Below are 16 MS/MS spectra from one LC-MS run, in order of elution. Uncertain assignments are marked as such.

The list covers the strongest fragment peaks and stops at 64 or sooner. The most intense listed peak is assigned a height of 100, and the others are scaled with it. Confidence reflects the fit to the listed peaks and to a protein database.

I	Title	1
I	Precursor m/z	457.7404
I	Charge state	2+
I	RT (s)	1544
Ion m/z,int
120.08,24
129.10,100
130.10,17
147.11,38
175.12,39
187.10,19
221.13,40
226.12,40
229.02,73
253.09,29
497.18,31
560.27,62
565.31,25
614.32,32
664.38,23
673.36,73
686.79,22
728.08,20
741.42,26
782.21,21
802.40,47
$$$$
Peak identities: nothing assigned
Best match: none found

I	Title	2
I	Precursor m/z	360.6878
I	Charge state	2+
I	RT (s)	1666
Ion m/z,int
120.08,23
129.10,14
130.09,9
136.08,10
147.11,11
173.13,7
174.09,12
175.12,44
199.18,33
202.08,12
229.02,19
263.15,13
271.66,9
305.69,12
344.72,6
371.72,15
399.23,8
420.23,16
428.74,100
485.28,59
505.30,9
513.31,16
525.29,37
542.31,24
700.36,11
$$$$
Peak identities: nothing assigned
Best match: unassigned

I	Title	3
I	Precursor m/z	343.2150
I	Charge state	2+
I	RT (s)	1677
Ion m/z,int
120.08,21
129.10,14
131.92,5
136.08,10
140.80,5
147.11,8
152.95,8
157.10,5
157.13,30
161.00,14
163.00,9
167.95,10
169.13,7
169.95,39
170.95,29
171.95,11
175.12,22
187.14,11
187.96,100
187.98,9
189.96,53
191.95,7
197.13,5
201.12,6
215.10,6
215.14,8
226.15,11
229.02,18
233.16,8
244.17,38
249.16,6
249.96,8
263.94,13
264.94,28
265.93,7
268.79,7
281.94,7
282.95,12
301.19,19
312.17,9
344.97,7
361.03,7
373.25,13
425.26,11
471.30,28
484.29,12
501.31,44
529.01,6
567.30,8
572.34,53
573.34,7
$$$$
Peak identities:
147.11: y1 +K
244.17: y2 +P
301.19: y3 +G
471.30: y5 +GI
572.34: y6 +T
215.14: b2 +LT
129.10: y1-H2O
226.15: y2-H2O
197.13: b2-H2O
187.14: a2
Best match: LTGIGPK
Conf.: leaning

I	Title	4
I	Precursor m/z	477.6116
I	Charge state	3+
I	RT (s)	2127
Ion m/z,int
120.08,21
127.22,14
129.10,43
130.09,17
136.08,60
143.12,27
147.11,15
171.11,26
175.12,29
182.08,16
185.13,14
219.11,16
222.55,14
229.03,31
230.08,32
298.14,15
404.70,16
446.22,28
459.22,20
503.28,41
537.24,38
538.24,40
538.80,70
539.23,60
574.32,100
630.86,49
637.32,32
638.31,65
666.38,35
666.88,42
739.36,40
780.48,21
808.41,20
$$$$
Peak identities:
175.12: y1 +R
503.28: y10^2
538.80: y11^2 +A
574.32: y12^2 +A
630.86: y13^2 +L
666.38: y14^2 +A
171.11: b2 +VA
143.12: a2
666.88: y14^2 iso1
Best match: VALAAGSPARPPPAR
Conf.: fairly confident
Matched intensity: 38%; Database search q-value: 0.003

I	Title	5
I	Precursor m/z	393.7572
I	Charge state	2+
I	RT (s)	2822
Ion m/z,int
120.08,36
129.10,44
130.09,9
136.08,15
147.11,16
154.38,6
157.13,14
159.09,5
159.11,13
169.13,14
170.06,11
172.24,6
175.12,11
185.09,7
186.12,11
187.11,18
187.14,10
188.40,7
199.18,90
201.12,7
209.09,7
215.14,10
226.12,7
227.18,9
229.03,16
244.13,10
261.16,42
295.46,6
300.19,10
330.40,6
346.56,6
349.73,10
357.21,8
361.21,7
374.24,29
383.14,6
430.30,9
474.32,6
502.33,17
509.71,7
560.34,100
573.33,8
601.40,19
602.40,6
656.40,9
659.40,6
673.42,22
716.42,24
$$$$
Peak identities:
147.11: y1 +K
261.16: y2 +N
374.24: y3 +L
560.34: y5 +SV
673.42: y6 +I
227.18: b2 +LI
129.10: y1-H2O
130.09: y1-NH3
244.13: y2-NH3
357.21: y3-NH3
656.40: y6-NH3
199.18: a2
159.11: internal SV-CO
187.11: internal SV
201.12: internal IS
Best match: LISVLNK
Conf.: leaning

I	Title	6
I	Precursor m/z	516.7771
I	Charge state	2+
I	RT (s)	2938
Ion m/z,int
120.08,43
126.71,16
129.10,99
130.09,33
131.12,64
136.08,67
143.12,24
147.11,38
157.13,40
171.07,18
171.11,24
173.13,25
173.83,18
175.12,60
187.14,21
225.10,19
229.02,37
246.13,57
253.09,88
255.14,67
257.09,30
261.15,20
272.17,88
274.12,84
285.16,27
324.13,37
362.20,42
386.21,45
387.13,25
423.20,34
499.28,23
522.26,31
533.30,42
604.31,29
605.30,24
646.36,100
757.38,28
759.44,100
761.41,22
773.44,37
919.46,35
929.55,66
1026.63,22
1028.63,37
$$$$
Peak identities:
147.11: y1 +K
261.15: y2 +N
362.20: y3 +T
646.36: y6 +GNI
759.44: y7 +I
919.46: y8 +C(cam)
274.12: b2 +LC(cam)
129.10: y1-H2O
130.09: y1-NH3
246.13: a2
285.16: internal IGN
Best match: LC(cam)IGNITNK
Conf.: fairly confident
Matched intensity: 34%; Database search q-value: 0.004
Probably mixed in: DHAVVVGVYRPLPK, charge 3, m/z 517.30; its peaks: b2 253.09, b3 324.13, b4 423.20, b5 522.26, y8 929.55, y9 1028.63

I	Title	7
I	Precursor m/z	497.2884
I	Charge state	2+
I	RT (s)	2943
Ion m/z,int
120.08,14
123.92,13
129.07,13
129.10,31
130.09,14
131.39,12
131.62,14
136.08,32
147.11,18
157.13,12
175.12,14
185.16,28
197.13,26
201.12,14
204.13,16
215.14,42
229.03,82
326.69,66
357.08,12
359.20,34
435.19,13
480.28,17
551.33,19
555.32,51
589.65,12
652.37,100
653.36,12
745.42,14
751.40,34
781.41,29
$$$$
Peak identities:
175.12: y1 +R
359.20: y3 +PS
555.32: y5 +PV
652.37: y6 +P
326.69: y6^2
781.41: y7 +E
185.16: a2
Best match: VLEPPVPSR
Conf.: fairly confident
Matched intensity: 40%; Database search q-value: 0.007

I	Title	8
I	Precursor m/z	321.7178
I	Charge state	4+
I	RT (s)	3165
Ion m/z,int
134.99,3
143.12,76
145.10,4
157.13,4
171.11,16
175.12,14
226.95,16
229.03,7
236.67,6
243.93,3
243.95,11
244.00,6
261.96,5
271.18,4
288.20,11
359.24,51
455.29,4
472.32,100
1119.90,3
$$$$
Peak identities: nothing assigned
Best match: unknown

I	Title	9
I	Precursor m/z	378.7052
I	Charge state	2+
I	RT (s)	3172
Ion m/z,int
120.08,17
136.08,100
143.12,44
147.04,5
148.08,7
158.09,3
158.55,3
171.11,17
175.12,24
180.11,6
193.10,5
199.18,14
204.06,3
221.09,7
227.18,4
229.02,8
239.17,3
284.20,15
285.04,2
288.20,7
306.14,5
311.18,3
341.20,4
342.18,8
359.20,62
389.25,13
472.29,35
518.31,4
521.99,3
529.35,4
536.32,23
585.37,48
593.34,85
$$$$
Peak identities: nothing assigned
Best match: unknown

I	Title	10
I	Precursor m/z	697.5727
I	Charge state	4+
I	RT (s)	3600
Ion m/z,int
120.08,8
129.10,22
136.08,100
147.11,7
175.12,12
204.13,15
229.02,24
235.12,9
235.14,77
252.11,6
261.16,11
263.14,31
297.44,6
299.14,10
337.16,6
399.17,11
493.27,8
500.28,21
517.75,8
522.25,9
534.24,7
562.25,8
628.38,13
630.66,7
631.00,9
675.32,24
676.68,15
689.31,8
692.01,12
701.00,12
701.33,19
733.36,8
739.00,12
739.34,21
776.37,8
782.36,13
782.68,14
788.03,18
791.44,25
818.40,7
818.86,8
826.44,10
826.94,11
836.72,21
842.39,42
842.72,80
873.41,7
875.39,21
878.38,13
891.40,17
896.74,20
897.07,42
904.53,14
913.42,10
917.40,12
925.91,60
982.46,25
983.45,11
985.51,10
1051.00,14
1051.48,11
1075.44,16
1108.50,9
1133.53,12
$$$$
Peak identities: nothing assigned
Best match: unknown

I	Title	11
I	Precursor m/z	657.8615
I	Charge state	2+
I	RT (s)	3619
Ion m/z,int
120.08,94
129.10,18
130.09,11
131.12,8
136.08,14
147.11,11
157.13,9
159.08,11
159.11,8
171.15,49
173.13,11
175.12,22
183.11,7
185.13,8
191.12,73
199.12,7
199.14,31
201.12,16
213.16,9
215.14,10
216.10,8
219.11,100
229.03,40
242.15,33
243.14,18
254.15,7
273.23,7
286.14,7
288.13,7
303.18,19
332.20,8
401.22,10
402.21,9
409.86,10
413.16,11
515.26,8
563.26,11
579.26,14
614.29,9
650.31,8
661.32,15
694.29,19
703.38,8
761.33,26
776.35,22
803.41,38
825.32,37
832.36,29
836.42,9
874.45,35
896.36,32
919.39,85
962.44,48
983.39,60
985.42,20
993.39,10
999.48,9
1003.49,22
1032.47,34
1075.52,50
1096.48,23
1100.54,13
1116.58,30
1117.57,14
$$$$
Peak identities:
147.11: y1 +K
803.41: y7
402.21: y7^2
874.45: y8 +A
1003.49: y9 +E
1116.58: y10 +L
199.14: b2 +VV
129.10: y1-H2O
130.09: y1-NH3
171.15: a2
Best match: VVLEAPDETTLK
Conf.: fairly confident
Matched intensity: 17%; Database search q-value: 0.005
Probably mixed in: FALSAMDM(ox)EQR, charge 2, m/z 657.79; its peaks: y1 175.12, b2 219.11, y2 303.18, b3 332.20, y4 579.26, y5 694.29, y6 825.32, y7 896.36, y8 983.39

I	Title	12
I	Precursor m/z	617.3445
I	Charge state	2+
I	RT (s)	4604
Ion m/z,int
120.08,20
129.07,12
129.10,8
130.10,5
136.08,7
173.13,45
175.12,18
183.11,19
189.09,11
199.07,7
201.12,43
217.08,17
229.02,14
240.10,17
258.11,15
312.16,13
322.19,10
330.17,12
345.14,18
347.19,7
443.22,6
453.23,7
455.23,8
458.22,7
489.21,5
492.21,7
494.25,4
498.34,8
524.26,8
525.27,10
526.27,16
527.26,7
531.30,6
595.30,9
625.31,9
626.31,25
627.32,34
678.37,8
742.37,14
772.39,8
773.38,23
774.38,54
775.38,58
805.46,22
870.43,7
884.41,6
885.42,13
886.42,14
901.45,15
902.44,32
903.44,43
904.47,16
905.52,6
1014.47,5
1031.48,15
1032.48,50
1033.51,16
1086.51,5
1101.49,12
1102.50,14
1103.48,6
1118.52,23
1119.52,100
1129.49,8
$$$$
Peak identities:
175.12: y1 +R
498.34: y4 +PIL
805.46: y7 +GSY
201.12: b2 +SL
330.17: b3 +E
183.11: b2-H2O
312.16: b3-H2O
173.13: a2
136.08: imm Y
Best match: SLEVGSYPILR
Conf.: leaning

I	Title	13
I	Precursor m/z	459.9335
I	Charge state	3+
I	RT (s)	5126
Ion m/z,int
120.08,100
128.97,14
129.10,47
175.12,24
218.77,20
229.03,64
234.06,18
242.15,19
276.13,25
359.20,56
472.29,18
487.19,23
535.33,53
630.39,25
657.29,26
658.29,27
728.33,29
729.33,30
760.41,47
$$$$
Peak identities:
175.12: y1 +R
359.20: y3 +PS
472.29: y4 +L
630.39: b5
120.08: imm F
Best match: KLQFLFELPSR
Conf.: fairly confident
Matched intensity: 34%; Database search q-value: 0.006

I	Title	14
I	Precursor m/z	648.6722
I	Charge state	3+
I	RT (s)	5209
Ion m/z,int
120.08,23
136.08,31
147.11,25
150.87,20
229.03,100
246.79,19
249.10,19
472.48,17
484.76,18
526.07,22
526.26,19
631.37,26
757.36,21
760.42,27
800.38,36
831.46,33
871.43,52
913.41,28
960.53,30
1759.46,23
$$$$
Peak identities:
147.11: y1 +K
631.37: y6
760.42: y7 +E
831.46: y8 +A
800.38: b7
871.43: b8 +A
Best match: GRDQTLEALEAELQATAK
Conf.: fairly confident
Matched intensity: 34%; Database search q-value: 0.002

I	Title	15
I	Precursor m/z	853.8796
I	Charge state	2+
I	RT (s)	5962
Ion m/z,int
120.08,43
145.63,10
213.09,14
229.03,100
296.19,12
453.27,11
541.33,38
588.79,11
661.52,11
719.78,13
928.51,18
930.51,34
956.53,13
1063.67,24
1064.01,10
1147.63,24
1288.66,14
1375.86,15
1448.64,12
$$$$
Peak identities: nothing assigned
Best match: no peptide assigned

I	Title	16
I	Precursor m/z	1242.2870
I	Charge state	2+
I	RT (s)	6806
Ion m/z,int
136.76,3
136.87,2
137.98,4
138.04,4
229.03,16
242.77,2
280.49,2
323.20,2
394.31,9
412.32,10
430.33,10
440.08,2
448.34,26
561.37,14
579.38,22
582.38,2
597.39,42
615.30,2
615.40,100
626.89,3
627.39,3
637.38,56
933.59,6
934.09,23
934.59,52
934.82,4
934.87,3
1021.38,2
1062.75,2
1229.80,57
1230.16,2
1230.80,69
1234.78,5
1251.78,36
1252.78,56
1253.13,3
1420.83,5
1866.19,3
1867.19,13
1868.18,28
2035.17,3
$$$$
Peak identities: nothing assigned
Best match: not identified

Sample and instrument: This one is from Homo sapiens. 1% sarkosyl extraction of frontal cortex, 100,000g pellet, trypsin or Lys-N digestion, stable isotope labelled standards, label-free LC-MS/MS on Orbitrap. The sample: material: frontal cortex; clinical group: Alzheimer's disease. Protease for the digest: trypsin. Measured on Orbitrap Eclipse (HCD).